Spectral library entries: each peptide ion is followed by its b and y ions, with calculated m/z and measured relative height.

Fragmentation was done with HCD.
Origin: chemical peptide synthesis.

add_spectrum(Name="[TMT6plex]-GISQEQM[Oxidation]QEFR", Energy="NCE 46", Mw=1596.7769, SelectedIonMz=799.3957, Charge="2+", mz_values=np.array([175.119,287.192,322.187,400.276,451.230,487.308,579.289,615.366,744.409,872.468]), intensity_values=np.array([100,86,44,53,7,44,11,53,53,18]), ann=["y1","b1","y2","b2","y3","b3","y4","b4","b5","b6"])

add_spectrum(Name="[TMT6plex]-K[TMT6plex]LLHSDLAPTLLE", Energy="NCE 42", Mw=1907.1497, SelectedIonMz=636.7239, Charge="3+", mz_values=np.array([148.060,261.145,350.760,407.302,475.831,519.347,576.861,587.428,633.403,668.921,700.512,717.448,813.596,1152.714]), intensity_values=np.array([7,8,3,6,12,5,100,3,34,33,3,1,3,2]), ann=["y1","y2","b2 2+","b3 2+","b4 2+","b5 2+","b6 2+","b1","b7 2+","b8 2+","b2","b9 2+","b3","b6"])

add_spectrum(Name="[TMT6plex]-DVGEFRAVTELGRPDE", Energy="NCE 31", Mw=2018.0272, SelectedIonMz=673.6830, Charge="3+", mz_values=np.array([360.140,630.330,667.351,686.347,695.360]), intensity_values=np.array([20,100,20,20,100]), ann=["y3","b4","b10 2+","y6","y12 2+"])

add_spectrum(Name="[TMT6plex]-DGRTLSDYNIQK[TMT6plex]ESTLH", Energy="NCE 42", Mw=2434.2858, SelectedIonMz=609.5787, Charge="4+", mz_values=np.array([156.077,269.161,279.664,330.187,345.197,386.729,402.219,430.245,457.241,487.759,555.288,569.291,617.344,626.312,660.358,682.854,689.369,723.051,746.883,974.510,1251.617]), intensity_values=np.array([100,6,4,2,8,1,2,3,1,62,1,9,4,32,7,3,4,2,5,5,4]), ann=["y1","y2","b3 2+","b4 2+","b1","b5 2+","b2","b6 2+","y4","b7 2+","y12 3+","b8 2+","b12 3+","b9 2+","b13 3+","b10 2+","b14 3+","b15 3+","b11 2+","b7","b9"])

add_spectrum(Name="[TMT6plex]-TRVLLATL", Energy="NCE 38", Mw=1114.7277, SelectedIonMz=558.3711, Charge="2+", mz_values=np.array([132.102,233.150,304.187,331.218,350.239,406.781,442.300,487.319,492.824,699.471,785.524,812.556,883.593,984.640]), intensity_values=np.array([31,88,5,4,37,62,100,8,83,13,6,25,31,8]), ann=["y1","y2","y3","b1","b4 2+","b5 2+","b6 2+","b2","b7 2+","b4","y7","b5","b6","b7"])

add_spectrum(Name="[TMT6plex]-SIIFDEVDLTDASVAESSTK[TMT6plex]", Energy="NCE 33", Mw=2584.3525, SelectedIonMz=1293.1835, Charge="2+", mz_values=np.array([317.202,376.276,430.286,477.323,543.370,564.355,651.387,690.439,780.430,805.466,851.467,934.508,950.536,1033.577,1037.568,1108.605,1148.604,1223.632,1261.688,1324.679,1362.735,1437.763,1477.762,1548.799,1552.790,1635.832,1651.859,1734.900,1780.901,1805.937,1895.928,1934.980]), intensity_values=np.array([38,38,79,26,88,27,56,35,29,100,53,53,17,34,25,57,70,22,25,30,11,32,25,7,22,5,9,2,9,2,4,2]), ann=["b1","y1","b2","y2","b3","y3","y4","b4","y5","b5","y6","b6","y7","b7","y8","y9","b8","y10","b9","y11","b10","y12","b11","b12","y13","b13","y14","b14","y15","b15","y16","b16"])

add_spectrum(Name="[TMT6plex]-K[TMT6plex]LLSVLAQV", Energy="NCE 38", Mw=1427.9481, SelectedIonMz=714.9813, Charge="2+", mz_values=np.array([118.086,246.145,317.182,450.818,500.352,556.894,587.428,592.413,656.442,700.512,813.596,900.628,999.697,1112.781,1183.818]), intensity_values=np.array([1,7,3,62,89,100,9,64,26,5,8,14,16,15,11]), ann=["y1","y2","y3","b4 2+","b5 2+","b6 2+","b1","b7 2+","b8 2+","b2","b3","b4","b5","b6","b7"])

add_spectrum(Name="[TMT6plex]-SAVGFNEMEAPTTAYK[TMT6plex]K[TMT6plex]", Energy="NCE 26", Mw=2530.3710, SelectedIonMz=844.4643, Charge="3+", mz_values=np.array([317.202,367.270,376.276,388.239,448.802,484.321,487.308,534.845,544.329,585.368,633.895,669.413,691.398,733.534,733.935,799.455,805.441,863.976,896.597,920.998,934.483,967.634,994.532,1023.043,1065.524,1068.682,1072.577,1078.559,1108.095,1169.729,1194.566,1265.603,1337.819,1463.704,1466.862,1564.751,1597.902,1635.789,1726.945,1798.852,1840.988]), intensity_values=np.array([21,5,27,41,10,11,52,15,39,4,100,47,44,19,10,14,36,5,26,6,77,21,3,14,22,16,6,6,4,14,42,32,19,1,9,1,3,1,1,1,1]), ann=["b1","y2 2+","y1","b2","y3 2+","y4 2+","b3","y5 2+","b4","y6 2+","y7 2+","y8 2+","b5","y2","y9 2+","y10 2+","b6","y11 2+","y3","y12 2+","b7","y4","y13 2+","y14 2+","b8","y5","y15 2+","b16 2+","y16 2+","y6","b9","b10","y8","b12","y9","b13","y10","b14","y11","b15","y12"])

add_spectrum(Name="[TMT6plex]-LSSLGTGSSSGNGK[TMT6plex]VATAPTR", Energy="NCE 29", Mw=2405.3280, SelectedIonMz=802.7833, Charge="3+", mz_values=np.array([175.119,343.254,430.286,444.257,517.318,565.348,616.341,630.402,687.424,715.410,781.428,809.939,846.470,860.463,888.974,896.004,931.523,932.525,945.516,982.047,989.032,1017.565,1032.548,1116.615]), intensity_values=np.array([50,50,17,17,17,17,33,17,17,17,100,17,17,17,33,33,17,17,33,17,17,33,83,50]), ann=["y1","b1","b2","y4","b3","y9 2+","y6","b4","b5","y7","y14 2+","y15 2+","b14 2+","y16 2+","y17 2+","b15 2+","b16 2+","b8","y18 2+","b17 2+","y19 2+","b18 2+","y20 2+","b20 2+"])

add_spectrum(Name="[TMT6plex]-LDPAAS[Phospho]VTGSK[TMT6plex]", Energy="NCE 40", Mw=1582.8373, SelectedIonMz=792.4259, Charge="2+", mz_values=np.array([343.254,376.276,458.281,463.308,520.329,555.334,621.377,626.371,697.408,720.445]), intensity_values=np.array([26,19,100,6,15,4,18,7,4,6]), ann=["b1","y1","b2","y2","y3","b3","y4","b4","b5","y5"])

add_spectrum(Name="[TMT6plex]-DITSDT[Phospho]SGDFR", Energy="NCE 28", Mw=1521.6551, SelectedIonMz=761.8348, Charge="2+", mz_values=np.array([175.119,322.187,345.197,458.281,494.236,559.329,581.268,646.361,1201.482]), intensity_values=np.array([10,100,14,8,2,6,18,3,11]), ann=["y1","y2","b1","b2","y4","b3","y5","b4","b9"])

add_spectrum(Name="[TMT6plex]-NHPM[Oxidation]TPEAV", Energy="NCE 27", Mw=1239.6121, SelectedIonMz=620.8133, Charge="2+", mz_values=np.array([344.213,363.184,413.708,415.219,462.234,481.272,516.266,526.755,562.274,725.360,760.355,826.408]), intensity_values=np.array([4,7,23,49,2,57,14,75,100,15,24,36]), ann=["b1","b4 2+","b5 2+","y4","b6 2+","b2","y5","b7 2+","b8 2+","b4","y7","b5"])

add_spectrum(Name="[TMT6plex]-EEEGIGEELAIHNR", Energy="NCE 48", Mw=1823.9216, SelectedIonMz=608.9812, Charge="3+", mz_values=np.array([175.119,213.614,270.156,289.162,305.675,359.213,426.221,488.255,539.305,610.342,617.298,674.319,723.426,787.404,844.425,852.469,973.468,1038.533,1102.510]), intensity_values=np.array([34,17,3,24,1,38,38,49,22,31,50,100,12,15,18,5,9,3,4]), ann=["y1","y3 2+","y4 2+","y2","y5 2+","b1","y3","b2","y4","y5","b3","b4","y6","b5","b6","y7","b7","y9","b8"])

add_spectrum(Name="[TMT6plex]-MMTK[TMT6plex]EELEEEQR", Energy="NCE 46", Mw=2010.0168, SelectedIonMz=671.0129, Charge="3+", mz_values=np.array([175.119,303.178,361.211,432.220,475.782,492.251,540.303,561.263,593.299,604.825,661.367,690.305,725.888,790.409,803.389,825.914,932.432,1061.475]), intensity_values=np.array([86,100,56,28,19,29,28,27,15,67,16,13,22,7,30,3,18,11]), ann=["y1","y2","b1","y3","b4 2+","b2","b5 2+","y4","b3","b6 2+","b7 2+","y5","b8 2+","b9 2+","y6","y11 2+","y7","y8"])